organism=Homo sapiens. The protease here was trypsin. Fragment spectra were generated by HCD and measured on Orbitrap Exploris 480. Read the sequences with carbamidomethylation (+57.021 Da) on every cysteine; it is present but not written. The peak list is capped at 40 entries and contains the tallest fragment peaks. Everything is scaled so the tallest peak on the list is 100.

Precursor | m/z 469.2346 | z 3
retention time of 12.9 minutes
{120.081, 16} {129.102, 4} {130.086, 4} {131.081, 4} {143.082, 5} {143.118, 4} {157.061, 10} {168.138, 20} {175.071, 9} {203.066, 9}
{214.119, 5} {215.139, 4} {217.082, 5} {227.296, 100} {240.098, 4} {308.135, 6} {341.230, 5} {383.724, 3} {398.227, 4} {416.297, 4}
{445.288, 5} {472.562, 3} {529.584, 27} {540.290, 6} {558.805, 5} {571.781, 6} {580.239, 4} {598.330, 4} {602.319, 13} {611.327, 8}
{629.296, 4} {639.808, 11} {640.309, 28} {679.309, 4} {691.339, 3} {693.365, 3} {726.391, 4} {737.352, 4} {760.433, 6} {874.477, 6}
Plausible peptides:
- SDSELNSEVAARK [probable]
PTMs: none
Elemental formula: C56H96N18O24
Theoretical neutral mass: 1404.6845 Da
Precursor error: -1.8 ppm
Explained intensity: 16%
Organism: Homo sapiens
Precursor neutral mass: 1404.682 Da
Order not fixed by the main ion series: S1-D2, E4-L5, S7-V9, A10-K13
Labelled peaks: 445.288 = y(4), 760.433 = y(7), 874.477 = y(8), 558.805 = y(10)++, 602.319 = y(11)++, 203.066 = b(2), 129.102 = y(1)-H2O, 130.086 = y(1)-NH3, 175.071 = a(2)